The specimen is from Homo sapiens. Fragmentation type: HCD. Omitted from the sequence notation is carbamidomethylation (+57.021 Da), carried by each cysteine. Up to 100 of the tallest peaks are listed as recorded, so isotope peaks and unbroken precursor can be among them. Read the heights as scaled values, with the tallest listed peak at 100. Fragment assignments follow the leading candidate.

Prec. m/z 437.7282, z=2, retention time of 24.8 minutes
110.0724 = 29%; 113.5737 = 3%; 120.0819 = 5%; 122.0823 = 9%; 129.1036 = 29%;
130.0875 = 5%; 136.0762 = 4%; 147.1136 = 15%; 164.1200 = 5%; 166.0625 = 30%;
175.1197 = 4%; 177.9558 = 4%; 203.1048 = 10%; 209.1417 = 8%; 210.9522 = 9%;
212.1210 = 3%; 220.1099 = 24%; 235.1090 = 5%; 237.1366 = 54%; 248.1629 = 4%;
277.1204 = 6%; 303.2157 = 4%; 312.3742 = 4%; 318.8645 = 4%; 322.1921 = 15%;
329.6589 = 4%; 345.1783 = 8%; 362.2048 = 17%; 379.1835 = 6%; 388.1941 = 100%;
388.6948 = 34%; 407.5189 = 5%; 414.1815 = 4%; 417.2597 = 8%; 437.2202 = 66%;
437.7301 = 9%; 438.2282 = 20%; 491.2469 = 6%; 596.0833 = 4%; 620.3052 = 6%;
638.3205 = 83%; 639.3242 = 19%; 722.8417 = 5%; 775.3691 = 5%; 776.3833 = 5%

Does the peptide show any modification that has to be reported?
None.

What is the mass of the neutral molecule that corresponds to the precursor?
873.442 Da; that is (m/z − 1.00728) times 2.

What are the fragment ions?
{"147.1136": "y1 +K", "248.1629": "y2 +T", "362.2048": "y3 +N", "491.2469": "y4 +E", "638.3205": "y5 +F", "775.3691": "y6 +H", "388.1941": "y6^2+", "237.1366": "b2 +VH", "129.1036": "y1-H2O", "130.0875": "y1-NH3", "345.1783": "y3-NH3", "620.3052": "y5-H2O", "379.1835": "y6-H2O^2+", "209.1417": "a2", "437.7301": "p^2+", "277.1204": "FE internal", "414.1815": "HFE internal", "110.0724": "H immonium", "120.0819": "F immonium", "388.6948": "y6^2+ isotope", "639.3242": "y5 isotope"}

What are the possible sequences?
1) VHFENTK 99%

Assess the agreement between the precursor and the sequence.
The expected m/z is 437.7245, making the error +8.4 ppm.

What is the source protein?
Complex I assembly factor ACAD9, mitochondrial (ACAD9, Q9H845), residues 273 to 279.

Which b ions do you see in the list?
b2.